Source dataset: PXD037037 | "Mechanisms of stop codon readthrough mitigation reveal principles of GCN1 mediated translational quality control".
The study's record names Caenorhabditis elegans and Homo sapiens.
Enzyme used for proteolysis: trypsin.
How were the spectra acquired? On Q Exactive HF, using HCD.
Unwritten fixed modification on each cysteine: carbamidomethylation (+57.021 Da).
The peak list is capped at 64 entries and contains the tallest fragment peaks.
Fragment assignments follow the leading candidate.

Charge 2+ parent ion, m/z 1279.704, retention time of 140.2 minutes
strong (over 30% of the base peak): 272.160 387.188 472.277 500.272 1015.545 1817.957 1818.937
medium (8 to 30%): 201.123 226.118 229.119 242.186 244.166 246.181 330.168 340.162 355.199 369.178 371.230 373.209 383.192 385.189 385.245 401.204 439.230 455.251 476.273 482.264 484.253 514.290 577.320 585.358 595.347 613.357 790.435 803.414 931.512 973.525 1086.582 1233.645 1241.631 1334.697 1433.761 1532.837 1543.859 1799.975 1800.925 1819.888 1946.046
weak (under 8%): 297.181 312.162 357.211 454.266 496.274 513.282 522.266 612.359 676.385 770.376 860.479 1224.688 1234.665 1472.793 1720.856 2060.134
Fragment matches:
246.181,y2
476.273,y4
577.320,y5
676.385,y6
790.435,y7
1015.545,y9
1086.582,y10
1233.645,y11
1334.697,y12
1433.761,y13
1532.837,y14
1817.957,y17
1946.046,y18
973.525,y18++
229.119,b2
330.168,b3
387.188,b4
500.272,b5
613.357,b6
1543.859,b15
357.211,y3-H2O
1800.925,y17-NH3
369.178,b4-H2O
482.264,b5-H2O
595.347,b6-H2O
201.123,a2
472.277,a5
585.358,a6
226.118,internal-PQ
242.186,internal-IK
272.160,internal-TGI
340.162,internal-PQN
385.189,internal-PGMV
385.245,internal-TGII
401.204,internal-ETGI
439.230,internal-PQNV
Best candidate: VETGIIKPGMVVTFAPQNVTTEVK 0.99
Modifications: none; Elemental formula: C115H192N28O35S; Calculated monoisotopic mass: 2557.3826 Da; Share of listed intensity explained: 72%; Protein match: Elongation factor 1-alpha (eef-1A.1, P53013); Location: 267-290; Residues whose order the peaks leave open: V1-E2, P8-M10, P16-Q17, T21-E22, V23-K24